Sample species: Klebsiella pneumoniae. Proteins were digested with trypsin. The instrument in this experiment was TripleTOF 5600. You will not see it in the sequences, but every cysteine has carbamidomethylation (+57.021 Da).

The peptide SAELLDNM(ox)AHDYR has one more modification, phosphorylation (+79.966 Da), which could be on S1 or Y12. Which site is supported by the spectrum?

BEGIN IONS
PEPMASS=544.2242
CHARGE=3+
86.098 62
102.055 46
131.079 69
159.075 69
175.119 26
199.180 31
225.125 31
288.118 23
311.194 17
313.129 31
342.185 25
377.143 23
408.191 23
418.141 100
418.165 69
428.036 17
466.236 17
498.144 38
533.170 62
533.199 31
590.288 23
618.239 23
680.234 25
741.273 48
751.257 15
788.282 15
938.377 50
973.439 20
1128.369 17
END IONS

Evidence: b2+ at 159.075, y2+ at 418.141 and y3+ at 533.170. Fits Y12. Does not fit S1. The modification lies on Y12, hence SAELLDNM(ox)AHDY(ph)R.

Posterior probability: 99%
Labelled peaks:
- 175.119: y1+
- 418.141: y2+
- 533.170: y3+
- 741.273: y5+
- 159.075: b2+
- 288.118: b3+
- 131.079: a2+
- 86.098: Imm-L/I
- 102.055: Imm-E